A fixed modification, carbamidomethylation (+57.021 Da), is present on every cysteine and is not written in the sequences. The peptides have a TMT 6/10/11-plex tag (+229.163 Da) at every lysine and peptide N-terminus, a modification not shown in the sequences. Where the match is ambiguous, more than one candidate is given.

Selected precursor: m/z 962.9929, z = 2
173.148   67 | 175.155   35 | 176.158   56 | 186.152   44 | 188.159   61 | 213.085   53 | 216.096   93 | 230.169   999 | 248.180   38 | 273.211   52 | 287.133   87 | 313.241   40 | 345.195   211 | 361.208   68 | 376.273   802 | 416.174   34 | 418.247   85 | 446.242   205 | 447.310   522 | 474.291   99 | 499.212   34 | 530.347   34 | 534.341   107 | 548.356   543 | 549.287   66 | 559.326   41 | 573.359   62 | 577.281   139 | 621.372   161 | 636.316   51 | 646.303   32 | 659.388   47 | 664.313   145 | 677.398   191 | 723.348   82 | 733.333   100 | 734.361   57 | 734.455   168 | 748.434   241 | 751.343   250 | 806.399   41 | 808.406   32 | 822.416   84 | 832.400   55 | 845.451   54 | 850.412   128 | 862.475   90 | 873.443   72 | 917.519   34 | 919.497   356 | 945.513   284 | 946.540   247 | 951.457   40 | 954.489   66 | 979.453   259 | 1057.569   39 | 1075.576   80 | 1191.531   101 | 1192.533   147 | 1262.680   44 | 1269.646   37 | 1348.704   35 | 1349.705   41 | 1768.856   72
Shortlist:
1) DTMSSVEPDISSAK	99%
PTMs: only the fixed ones; Elemental formula: C75[13C]8H139N17[15N]2O30S; Calculated monoisotopic mass: 1923.9865 Da; Precursor mass error: -7.9 ppm; Intensity explained: 64%; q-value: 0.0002
Peak assignments: internal-PD (213.085), intact tag (230.169), b1 (345.195), y1 (376.273), a2 (418.247), b2 (446.242), y2 (447.310), y3 (534.341), a3 (549.287), b3 (577.281), y4 (621.372), a4 (636.316), b4-H2O (646.303), b4 (664.313), a5 (723.348), b5-H2O (733.333), y5 (734.455), b5 (751.343), a6 (822.416), b6-H2O (832.400), b6 (850.412), y7 (946.540), a7 (951.457), p-NH3++ (954.489), b7 (979.453), y8-H2O (1057.569), y8 (1075.576), b9 (1191.531), b9 isotope (1192.533), y11 (1348.704), y11 isotope (1349.705)

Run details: They suggest casein labelled with tandem mass tags (TMT) and measured in four runs, possibly as a method or standard test. Digestion of the proteins employed trypsin. Frag. method: HCD.